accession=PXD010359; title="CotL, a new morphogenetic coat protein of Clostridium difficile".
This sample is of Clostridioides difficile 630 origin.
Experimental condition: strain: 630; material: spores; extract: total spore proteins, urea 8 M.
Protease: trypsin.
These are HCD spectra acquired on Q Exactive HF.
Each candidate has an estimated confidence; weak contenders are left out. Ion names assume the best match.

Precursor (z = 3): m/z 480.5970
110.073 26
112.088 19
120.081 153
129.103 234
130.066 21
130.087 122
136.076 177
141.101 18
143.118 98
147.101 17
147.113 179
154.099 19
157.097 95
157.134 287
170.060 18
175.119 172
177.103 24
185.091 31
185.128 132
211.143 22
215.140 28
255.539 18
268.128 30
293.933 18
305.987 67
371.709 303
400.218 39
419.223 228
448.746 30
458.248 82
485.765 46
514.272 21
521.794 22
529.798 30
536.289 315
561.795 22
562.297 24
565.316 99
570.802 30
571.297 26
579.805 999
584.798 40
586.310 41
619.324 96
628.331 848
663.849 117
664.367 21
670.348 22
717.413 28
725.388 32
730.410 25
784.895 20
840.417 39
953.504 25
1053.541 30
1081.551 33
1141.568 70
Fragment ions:
175.119 → y(1) +R
458.248 → y(3) +PW
586.310 → y(4) +Q
371.709 → y(5)²⁺ +R
485.765 → y(7)²⁺ +LN[Deamidated]
536.289 → y(8)²⁺ +T
579.805 → y(9)²⁺ +S
628.331 → y(10)²⁺ +P
663.849 → y(11)²⁺ +A
185.128 → b(2) +LA
725.388 → y(5)-NH3
840.417 → y(6)-NH3
953.504 → y(7)-NH3
1141.568 → y(9)-NH3
570.802 → y(9)-H2O²⁺
571.297 → y(9)-NH3²⁺
619.324 → y(10)-H2O²⁺
419.223 → b(8)-NH3²⁺
157.134 → a(2)
157.097 → internal-PS-CO
185.091 → internal-PS
215.140 → internal-TL
670.348 → internal-PSTLN[Deamidated]R
112.088 → imm. R-NH3
Hits:
  LAPSTLN[Deamidated]RQPWR (0.99)
Modifications: deamidation on N7
Formula: C64H102N20O18
Calculated mass: 1438.7681 Da
Mass error: +0.7 ppm
Explained intensity: 70%
Backbone bonds with an ion: 9 of 11
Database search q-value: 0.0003
Species: Clostridioides difficile